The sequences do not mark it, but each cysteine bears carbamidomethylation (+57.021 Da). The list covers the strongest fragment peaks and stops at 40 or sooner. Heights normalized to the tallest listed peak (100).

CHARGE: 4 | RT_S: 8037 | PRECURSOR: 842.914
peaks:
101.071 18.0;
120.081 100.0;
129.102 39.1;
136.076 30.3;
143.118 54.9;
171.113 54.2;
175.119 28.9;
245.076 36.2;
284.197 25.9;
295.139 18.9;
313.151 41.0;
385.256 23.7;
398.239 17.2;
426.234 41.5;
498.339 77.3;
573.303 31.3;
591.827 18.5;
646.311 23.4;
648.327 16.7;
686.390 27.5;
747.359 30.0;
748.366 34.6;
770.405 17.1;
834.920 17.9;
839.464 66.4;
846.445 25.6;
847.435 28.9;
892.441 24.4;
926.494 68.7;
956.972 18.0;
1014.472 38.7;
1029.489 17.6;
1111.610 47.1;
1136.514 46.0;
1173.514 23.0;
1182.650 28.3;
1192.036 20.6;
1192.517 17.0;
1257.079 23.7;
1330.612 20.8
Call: GIIPTNLFLQDEDEDEDELAGKSPEDLPLR
Reliability: 0.99
PTMs: none; Molecular formula: C146H230N36O55; Share of listed intensity explained: 76%; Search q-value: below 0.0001; Protein match: Wolframin (Wfs1, P56695); Organism: Mus musculus; Measured neutral mass: 3367.627 Da
What each peak is: 101.071 [imm(Q)], 120.081 [imm(F)], 143.118 [a2], 171.113 [b2], 175.119 [y1], 245.076 [int(DE)], 284.197 [b3], 295.139 [int(PTN-H2O)], 313.151 [int(PTN)], 385.256 [y3], 426.234 [int(IPTN)], 498.339 [y4], 573.303 [int(PTNLF)], 591.827 [y11++], 686.390 [int(PTNLFL)], 770.405 [y14++], 834.920 [y15++], 839.464 [y7], 892.441 [y16++], 926.494 [y8], 1014.472 [y18++], 1111.610 [y10], 1136.514 [y20++], 1182.650 [y11], 1192.036 [y21-NH3++], 1257.079 [y22++], 1330.612 [y23++]

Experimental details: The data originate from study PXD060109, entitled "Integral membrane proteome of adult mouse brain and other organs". The analysed material came from Mus musculus. Sample details: genotype: wild type; material: forebrain; extract: integral membrane fraction (carbonate-extracted); time: adult. The digest was prepared with trypsin.